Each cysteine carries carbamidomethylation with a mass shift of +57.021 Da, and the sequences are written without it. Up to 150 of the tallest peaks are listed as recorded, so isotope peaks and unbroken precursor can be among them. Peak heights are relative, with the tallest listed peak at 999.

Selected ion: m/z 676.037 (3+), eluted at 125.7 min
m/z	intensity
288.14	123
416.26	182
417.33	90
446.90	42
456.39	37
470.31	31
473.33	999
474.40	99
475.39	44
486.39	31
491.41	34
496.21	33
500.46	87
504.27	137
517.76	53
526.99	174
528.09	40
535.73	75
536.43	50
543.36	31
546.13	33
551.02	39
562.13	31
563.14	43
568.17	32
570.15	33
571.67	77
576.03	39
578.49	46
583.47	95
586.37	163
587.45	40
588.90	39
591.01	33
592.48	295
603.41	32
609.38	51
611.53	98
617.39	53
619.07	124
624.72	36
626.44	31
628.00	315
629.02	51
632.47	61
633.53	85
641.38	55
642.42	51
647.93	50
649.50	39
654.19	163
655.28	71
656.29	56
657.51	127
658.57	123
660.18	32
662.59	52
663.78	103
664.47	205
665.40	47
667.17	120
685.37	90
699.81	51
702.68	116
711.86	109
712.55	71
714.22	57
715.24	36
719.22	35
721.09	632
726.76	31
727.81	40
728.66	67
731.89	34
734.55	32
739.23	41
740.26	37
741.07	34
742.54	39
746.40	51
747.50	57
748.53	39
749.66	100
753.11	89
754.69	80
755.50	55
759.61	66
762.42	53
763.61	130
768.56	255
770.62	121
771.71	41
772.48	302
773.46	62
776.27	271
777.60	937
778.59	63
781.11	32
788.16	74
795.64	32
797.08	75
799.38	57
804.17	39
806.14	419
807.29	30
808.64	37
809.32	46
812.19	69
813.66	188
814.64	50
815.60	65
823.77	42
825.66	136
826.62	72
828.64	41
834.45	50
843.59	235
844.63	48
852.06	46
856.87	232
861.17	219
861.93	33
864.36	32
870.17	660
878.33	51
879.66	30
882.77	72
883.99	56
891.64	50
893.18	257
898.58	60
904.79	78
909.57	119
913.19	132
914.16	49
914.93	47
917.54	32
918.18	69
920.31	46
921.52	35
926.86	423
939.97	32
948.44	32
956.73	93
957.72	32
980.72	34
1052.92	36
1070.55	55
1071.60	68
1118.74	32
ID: ERLSPSEVTAIADALGQLR - almost certain
Chemical formula: C86H148N26O30 | Monoisotopic mass: 2025.0855 Da | Intensity explained: 50% | Bond coverage: 13 of 18 | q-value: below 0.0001 | Taxon: Staphylococcus aureus
Peaks accounted for: 288.14 = y2, 416.26 = y3, 473.33 = y4, 586.37 = y5, 657.51 = y6, 772.48 = y7, 843.59 = y8, 956.73 = y9, 486.39 = b4, 799.38 = b7, 898.58 = b8, 500.46 = b9++, 1070.55 = b10, 592.48 = b11++, 628.00 = b12++, 685.37 = b13++, 721.09 = b14++, 777.60 = b15++, 806.14 = b16++, 870.17 = b17++, 926.86 = b18++, 526.99 = b10-H2O++, 619.07 = b12-H2O++, 711.86 = b14-H2O++, 768.56 = b15-H2O++, 861.17 = b17-H2O++, 583.47 = b11-H2O++ or b5, 474.40 = y4 13C, 587.45 = y5 13C, 773.46 = y7 13C, 844.63 = y8 13C, 957.72 = y9 13C

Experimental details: Derived from Staphylococcus aureus subsp. aureus str. Newman. Proteolysis: trypsin. Note that fragmentation was by CID. MS2 resolution: low (0.5 m/z tolerance).